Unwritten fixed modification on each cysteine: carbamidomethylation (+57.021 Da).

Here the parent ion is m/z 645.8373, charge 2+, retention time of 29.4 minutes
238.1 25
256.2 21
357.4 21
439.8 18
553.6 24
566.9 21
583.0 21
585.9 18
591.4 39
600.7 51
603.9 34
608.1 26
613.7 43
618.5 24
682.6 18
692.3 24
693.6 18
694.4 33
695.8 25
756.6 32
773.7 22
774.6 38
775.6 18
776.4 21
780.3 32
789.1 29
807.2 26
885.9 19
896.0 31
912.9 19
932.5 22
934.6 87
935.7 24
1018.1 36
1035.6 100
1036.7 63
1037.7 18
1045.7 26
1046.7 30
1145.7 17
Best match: (fo)-KVTCTNAELVK (low); alternatively K(fo)VTCTNAELVK (very low)
The fragments leave the site open.
Neutral mass: 1289.660 Da
Fragment ions (first sequence): b2-H2O (238.1), b2 (256.2), b3 (357.4), b5 (618.5), y7 (774.6), y7 isotope (775.6), b8 (932.5), y8 (934.6), y8 isotope (935.7), y9 (1035.6), y9 isotope (1036.7), b9 (1045.7)

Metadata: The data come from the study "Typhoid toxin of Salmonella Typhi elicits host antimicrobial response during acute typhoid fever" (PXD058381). The sample was obtained from Homo sapiens. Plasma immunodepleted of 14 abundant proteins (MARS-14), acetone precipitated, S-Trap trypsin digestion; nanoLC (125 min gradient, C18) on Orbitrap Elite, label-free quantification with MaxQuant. Conditions of this sample: material: blood plasma, immunodepleted of 14 abundant proteins. Peptides were produced with trypsin as the protease. Recorded with CID fragmentation (instrument: LTQ Orbitrap Elite). Fragment m/z values are accurate only to about 0.5.